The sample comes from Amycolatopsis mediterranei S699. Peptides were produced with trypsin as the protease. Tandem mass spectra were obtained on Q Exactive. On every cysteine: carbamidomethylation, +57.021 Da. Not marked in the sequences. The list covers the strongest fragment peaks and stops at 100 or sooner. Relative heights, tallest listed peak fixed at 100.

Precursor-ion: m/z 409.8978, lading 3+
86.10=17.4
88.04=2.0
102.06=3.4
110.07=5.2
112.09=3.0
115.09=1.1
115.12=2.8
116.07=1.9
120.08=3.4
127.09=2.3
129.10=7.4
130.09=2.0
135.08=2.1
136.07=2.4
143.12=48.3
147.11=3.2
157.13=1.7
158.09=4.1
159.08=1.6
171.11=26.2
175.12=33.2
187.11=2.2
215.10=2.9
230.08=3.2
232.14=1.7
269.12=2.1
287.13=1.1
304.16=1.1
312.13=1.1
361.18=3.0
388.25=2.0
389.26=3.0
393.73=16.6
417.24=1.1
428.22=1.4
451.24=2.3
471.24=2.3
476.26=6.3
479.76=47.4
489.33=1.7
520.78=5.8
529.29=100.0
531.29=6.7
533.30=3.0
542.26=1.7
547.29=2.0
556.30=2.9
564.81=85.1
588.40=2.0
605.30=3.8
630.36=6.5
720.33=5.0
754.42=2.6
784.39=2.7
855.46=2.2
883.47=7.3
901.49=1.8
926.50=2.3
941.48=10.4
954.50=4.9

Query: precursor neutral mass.
Evaluating 3 × (m/z − 1.00728) gives 1226.672 Da.

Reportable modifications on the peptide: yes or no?
None to report.

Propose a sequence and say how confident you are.
VAVGDRVNLER (99%)

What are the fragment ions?
86.10 is imm. L/I, 88.04 is imm. D, 102.06 is imm. E, 112.09 is imm. R-NH3, 143.12 is a2, 158.09 is y1-NH3, 171.11 is b2, 175.12 is y1, 287.13 is y2-NH3, 304.16 is y2, 393.73 is y6 2+, 417.24 is y3, 451.24 is y7 2+, 471.24 is y8-NH3 2+, 479.76 is y8 2+, 520.78 is y9-NH3 2+, 529.29 is y9 2+, 531.29 is y4, 556.30 is y10-NH3 2+, 564.81 is y10 2+, 630.36 is y5, 883.47 is y7-H2O, 901.49 is y7, 941.48 is y8-NH3

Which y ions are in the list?
y1, y2, y3, y4, y5, y6, y7, y8, y9 and y10.

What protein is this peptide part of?
Riboflavin synthase (RAM_14090, A0A9R0U854), residues 75 to 85.

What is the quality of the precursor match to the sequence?
Since the calculated m/z is 409.8983, the error works out to -1.3 ppm.

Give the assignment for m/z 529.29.
The m/z 529.29 peak is y9 2+, meaning the last 9 residues (VGDRVNLER), charge 2+.